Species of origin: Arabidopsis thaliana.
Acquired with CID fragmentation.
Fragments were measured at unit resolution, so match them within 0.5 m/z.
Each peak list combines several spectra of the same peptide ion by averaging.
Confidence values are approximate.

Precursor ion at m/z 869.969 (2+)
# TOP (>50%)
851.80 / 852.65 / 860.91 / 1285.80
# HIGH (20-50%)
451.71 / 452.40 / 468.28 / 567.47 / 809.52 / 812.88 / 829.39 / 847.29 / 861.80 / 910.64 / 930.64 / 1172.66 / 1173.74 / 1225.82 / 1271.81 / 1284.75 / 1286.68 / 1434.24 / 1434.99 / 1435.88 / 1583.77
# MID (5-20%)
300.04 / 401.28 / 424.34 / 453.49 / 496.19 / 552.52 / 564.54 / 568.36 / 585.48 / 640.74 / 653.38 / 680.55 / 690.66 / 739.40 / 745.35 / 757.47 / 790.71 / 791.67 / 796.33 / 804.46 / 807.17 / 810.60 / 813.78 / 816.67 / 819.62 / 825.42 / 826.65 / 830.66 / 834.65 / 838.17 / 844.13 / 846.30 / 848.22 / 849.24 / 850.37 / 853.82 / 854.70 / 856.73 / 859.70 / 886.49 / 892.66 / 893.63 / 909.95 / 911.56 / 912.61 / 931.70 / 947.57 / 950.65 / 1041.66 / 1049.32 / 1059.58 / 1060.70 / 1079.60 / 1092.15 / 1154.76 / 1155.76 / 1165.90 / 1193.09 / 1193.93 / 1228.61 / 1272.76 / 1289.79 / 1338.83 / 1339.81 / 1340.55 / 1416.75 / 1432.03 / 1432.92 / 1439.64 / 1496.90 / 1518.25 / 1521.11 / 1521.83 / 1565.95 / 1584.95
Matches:
- [iTRAQ8plex]-YVLETPFALTGSH (99%)
PTMs: an iTRAQ 8-plex tag on the N-terminus; Formula: C74[13C]7H123N18[15N]O23; Calculated monoisotopic mass: 1737.9244 Da; Bonds covered: 11 of 12; Organism: Arabidopsis thaliana; Order taken from the database: P6-F7
What each peak is:
m/z 300.04: y3
m/z 401.28: y4
m/z 468.28: b1
m/z 567.47: b2
m/z 568.36: b2 isotope
m/z 585.48: y6
m/z 680.55: b3
m/z 809.52: b4
m/z 810.60: b4 isotope
m/z 829.39: y8
m/z 860.91: parent-H2O^2
m/z 892.66: b5-H2O
m/z 893.63: b5-H2O isotope
m/z 910.64: b5
m/z 911.56: b5 isotope
m/z 930.64: y9
m/z 931.70: y9 isotope
m/z 1059.58: y10
m/z 1060.70: y10 isotope
m/z 1154.76: b7
m/z 1155.76: b7 isotope
m/z 1172.66: y11
m/z 1225.82: b8
m/z 1271.81: y12
m/z 1272.76: y12 isotope
m/z 1338.83: b9
m/z 1496.90: b11
m/z 1565.95: b12-H2O
m/z 1583.77: b12
m/z 1584.95: b12 isotope